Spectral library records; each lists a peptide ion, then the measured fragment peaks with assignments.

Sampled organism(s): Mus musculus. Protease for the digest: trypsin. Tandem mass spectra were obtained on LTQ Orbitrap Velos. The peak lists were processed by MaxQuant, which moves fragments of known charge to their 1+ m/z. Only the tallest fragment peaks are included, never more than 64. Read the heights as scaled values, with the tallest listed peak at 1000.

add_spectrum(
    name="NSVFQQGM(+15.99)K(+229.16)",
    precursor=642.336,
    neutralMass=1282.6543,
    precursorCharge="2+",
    peak_list={101.072: (47, "imm. Q"), 120.082: (332, "imm. F"), 146.093: 24, 156.078: 19, 157.062: 39, 159.115: (47, "int SV-CO"), 165.104: 111, 174.089: (173, "a2"), 184.073: (152, "b2-H2O"), 187.108: (31, "int SV"), 202.084: (399, "b2"), 212.105: 27, 219.151: (51, "int VF-CO"), 224.105: 30, 230.173: (106, "intact tag"), 240.100: 38, 247.147: (28, "int VF"), 255.147: 47, 256.127: 52, 265.132: 55, 273.158: (49, "a3"), 276.136: (143, "int FQ"), 283.143: (310, "b3-H2O"), 284.126: (53, "b3-NH3"), 301.153: (428, "b3"), 301.247: 34, 314.191: 24, 330.275: 17, 345.697: 31, 369.710: 21, 376.279: (211, "y1"), 390.748: 1000, 401.214: 35, 401.708: 15, 404.196: (18, "int FQQ"), 442.750: 26, 448.226: (28, "b4"), 459.316: (56, "y2-CH4SO"), 466.232: 21, 489.319: 21, 516.339: (468, "y3-CH4SO"), 523.317: (62, "y2"), 580.338: (317, "y3"), 617.374: 19, 626.387: 28, 627.373: 109, 644.398: (333, "y4-CH4SO"), 690.379: 18, 691.369: (65, "y4-NH3"), 708.397: (227, "y4"), 737.428: 17, 754.440: 48, 755.435: 105, 756.426: 23, 772.459: (202, "y5-CH4SO"), 818.445: 47, 819.432: (38, "y5-NH3"), 836.461: (108, "y5"), 884.475: 29, 902.506: 18, 919.529: (309, "y6-CH4SO"), 948.487: 36, 983.524: (91, "y6"), 1087.315: 14}
)
Chance of being right: 99%

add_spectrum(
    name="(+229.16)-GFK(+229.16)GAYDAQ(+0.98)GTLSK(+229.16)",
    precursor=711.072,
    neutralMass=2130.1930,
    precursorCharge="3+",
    peak_list={117.615: 10, 230.171: (35, "intact tag"), 376.280: (15, "y1"), 460.296: (13, "b5++"), 463.312: (30, "y2"), 527.820: 16, 576.396: (14, "y3"), 643.864: 13, 696.391: 15, 699.387: (35, "b9++"), 699.876: 16, 734.468: (23, "y5"), 735.449: 11, 778.911: 10, 863.515: (21, "y6"), 864.503: 14, 934.551: (48, "y7"), 935.566: 27, 952.029: 17, 979.554: 13, 980.073: 14, 990.037: 20, 1082.638: (13, "b6"), 1197.673: (129, "b7"), 1268.707: (34, "b8"), 1276.753: 11, 1553.252: 10, 1975.083: 264, 2113.203: 34, 2131.208: (1000, "prec")}
)
Chance of being right: 99%